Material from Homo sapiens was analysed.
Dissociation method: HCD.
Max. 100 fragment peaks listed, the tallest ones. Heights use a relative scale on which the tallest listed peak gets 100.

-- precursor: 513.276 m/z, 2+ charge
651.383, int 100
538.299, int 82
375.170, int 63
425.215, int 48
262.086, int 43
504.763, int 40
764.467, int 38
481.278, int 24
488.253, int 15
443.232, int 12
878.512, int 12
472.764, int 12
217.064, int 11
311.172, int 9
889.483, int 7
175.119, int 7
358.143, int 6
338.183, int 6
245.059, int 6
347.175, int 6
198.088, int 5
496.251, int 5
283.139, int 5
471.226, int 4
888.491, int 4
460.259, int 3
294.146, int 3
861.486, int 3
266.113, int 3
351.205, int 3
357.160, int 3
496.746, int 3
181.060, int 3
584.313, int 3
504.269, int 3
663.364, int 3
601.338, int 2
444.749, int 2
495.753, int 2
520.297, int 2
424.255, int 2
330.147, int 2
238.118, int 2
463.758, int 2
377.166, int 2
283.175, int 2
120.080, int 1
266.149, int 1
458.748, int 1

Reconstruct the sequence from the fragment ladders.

At charge 2+, a precursor m/z of 513.276 gives a neutral mass of 1024.537 Da.

Series: y; read from: C-terminus; start: water plus a proton (19.018):
y1 175.119: +156.101 = R
y2 338.183: +163.064 = Y
y3 425.215: +87.032 = S
y4 538.299: +113.084 = L/I
y5 651.383: +113.084 = L/I
y6 764.467: +113.084 = L/I
y7 878.512: +114.045 = N
From the last y ion to the whole peptide (MH+): 147.03 = M(+15.99)

b-ion ladder, read starting at the N-terminus, from a single proton (1.007):
b2 262.086: +261.079 = a gap, perhaps C(+57.02) + T, or M(+15.99) + N
b3 375.170: +113.084 = L/I
b4 488.253: +113.083 = L/I
b5 601.338: +113.085 = L/I
Gap from the last b ion to MH+ - H2O: 406.20 = an unread stretch

So the match is M(ox)NLLLSYR, and its mass works out to 1024.538 Da. Note that the steps do not separate L from I.

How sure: 99%
Assigned peaks: 175.119 = y1+; 198.088 = b2-CH4SO+; 245.059 = b2-NH3+; 262.086 = b2+; 311.172 = b3-CH4SO+; 338.183 = y2+; 347.175 = a3+; 357.160 = b3-H2O+; 358.143 = b3-NH3+; 375.170 = b3+; 424.255 = b4-CH4SO+; 425.215 = y3+; 460.259 = a4+; 471.226 = b4-NH3+; 481.278 = precursor-CH4SO++; 488.253 = b4+; 504.269 = precursor-H2O++; 504.763 = precursor-NH3++; 538.299 = y4+; 584.313 = b5-NH3+; 601.338 = b5+; 651.383 = y5+; 764.467 = y6+; 861.486 = y7-NH3+; 878.512 = y7+